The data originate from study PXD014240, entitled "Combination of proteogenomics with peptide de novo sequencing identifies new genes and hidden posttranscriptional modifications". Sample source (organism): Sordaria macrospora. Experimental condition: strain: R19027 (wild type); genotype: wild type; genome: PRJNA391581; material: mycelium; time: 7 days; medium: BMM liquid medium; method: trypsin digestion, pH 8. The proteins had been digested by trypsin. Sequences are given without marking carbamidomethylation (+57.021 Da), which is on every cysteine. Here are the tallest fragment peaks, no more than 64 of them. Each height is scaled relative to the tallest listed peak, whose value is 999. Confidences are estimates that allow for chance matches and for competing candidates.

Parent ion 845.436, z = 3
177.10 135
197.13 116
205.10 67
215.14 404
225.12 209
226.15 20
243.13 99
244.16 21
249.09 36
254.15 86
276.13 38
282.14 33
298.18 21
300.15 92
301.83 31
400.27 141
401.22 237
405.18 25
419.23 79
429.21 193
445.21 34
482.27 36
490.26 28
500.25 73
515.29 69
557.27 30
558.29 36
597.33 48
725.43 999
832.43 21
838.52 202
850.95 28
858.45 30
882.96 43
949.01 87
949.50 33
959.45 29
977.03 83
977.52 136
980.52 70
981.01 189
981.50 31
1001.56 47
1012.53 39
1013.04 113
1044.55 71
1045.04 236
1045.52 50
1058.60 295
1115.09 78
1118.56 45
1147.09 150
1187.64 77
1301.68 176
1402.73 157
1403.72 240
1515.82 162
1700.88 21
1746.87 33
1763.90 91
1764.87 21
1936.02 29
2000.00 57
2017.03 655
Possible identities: {"ELGFAGPVTM[Oxidation]ITNEGYLPIDRPK": "secure"}
Modifications: oxidation on M10
Monoisotopic mass: 2533.2887 Da
Explained intensity: 73%
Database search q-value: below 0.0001
Protein: Rieske domain-containing protein (SMACR_09295, A0A8S9A1D5)
Protein positions: 206-228
Protein's organism: Sordaria macrospora
Observed mass: 2533.286 Da
Interpreted peaks: 244.16 (y(2)); 400.27 (y(3)); 515.29 (y(4)); 725.43 (y(6)); 838.52 (y(7)); 1001.56 (y(8)); 1058.60 (y(9)); 1187.64 (y(10)); 1301.68 (y(11)); 1402.73 (y(12)); 1515.82 (y(13)); 1763.90 (y(15)); 980.52 (y(17)^2+); 2017.03 (y(18)); 1044.55 (y(19)^2+); 243.13 (b(2)); 300.15 (b(3)); 226.15 (y(2)-18); 1746.87 (y(15)-17); 2000.00 (y(18)-17); 225.12 (b(2)-18); 282.14 (b(3)-18); 429.21 (b(4)-18); 500.25 (b(5)-18); 557.27 (b(6)-18); 215.14 (a(2)); 177.10 (internal-GF-28); 197.13 (internal-PV); 205.10 (internal-GF); 249.09 (internal-TM[Oxidation]); 254.15 (internal-GPV); 276.13 (internal-GFA); 298.18 (internal-PVT); 445.21 (internal-PVTM[Oxidation]); 482.27 (internal-PIDR); 1403.72 (y(12) isotope)